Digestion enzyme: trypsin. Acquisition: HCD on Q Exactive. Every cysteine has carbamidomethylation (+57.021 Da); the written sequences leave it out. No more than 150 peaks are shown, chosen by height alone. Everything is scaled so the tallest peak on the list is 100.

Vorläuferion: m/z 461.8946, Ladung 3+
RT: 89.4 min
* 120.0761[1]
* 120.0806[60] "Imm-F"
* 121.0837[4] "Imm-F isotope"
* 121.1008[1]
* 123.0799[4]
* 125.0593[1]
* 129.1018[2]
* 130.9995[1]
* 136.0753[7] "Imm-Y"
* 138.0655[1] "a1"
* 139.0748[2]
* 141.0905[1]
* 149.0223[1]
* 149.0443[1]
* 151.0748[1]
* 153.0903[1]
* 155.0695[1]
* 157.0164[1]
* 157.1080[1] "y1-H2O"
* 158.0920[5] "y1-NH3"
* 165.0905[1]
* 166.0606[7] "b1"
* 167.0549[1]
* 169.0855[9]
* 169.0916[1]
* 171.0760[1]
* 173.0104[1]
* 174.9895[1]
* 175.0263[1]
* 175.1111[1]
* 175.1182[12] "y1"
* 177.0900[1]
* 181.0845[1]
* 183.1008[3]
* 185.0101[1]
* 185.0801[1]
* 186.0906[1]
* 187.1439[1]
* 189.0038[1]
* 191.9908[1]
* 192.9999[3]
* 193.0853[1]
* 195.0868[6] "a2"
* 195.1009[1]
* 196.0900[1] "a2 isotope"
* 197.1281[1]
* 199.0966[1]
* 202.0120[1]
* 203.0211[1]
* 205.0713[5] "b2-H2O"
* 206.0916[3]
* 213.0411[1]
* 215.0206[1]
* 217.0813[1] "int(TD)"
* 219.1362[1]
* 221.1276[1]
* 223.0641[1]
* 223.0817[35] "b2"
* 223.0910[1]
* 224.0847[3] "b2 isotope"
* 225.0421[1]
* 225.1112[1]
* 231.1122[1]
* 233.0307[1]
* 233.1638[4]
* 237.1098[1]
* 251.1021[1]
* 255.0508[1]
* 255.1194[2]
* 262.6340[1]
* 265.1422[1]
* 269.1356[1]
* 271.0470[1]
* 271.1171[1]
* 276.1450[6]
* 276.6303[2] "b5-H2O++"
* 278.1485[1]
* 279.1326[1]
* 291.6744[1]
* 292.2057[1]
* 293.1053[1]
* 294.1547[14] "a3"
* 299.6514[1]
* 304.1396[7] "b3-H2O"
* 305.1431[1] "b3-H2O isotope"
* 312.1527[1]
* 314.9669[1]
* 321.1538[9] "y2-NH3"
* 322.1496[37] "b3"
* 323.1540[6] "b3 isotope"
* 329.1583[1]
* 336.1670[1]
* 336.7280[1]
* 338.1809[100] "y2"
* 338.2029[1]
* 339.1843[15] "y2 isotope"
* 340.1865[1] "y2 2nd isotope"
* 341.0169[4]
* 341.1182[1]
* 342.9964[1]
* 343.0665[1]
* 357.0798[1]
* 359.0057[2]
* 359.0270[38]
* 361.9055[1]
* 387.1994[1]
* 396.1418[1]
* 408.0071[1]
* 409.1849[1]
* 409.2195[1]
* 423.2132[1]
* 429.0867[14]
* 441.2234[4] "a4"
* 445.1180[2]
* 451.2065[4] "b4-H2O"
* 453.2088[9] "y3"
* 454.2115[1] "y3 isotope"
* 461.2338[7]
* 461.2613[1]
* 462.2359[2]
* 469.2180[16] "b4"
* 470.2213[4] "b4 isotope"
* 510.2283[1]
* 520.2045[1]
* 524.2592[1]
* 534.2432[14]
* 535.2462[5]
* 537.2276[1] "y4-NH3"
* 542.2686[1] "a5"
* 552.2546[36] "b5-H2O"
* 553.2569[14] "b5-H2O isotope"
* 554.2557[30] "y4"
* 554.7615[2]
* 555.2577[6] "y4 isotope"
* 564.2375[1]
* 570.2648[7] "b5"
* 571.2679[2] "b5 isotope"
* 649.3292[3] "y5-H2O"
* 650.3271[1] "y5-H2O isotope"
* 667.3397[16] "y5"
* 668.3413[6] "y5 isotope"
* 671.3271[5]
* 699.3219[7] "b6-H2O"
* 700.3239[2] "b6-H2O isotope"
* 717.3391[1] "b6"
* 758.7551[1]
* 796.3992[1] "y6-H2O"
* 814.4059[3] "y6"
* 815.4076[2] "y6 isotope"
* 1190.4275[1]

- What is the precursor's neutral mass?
  Computed: 1382.662 Da. Method: (m/z − 1.00728) × 3.

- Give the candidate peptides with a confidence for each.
  * [+27.9949]-HGVFTFLTDYR (highly likely)

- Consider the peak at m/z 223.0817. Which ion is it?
  The peak at m/z 223.0817 is the ion b2, which here means the first 2 residues (HG), charge 1+.

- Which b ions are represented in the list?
  b1, b2, b3, b4, b5 and b6.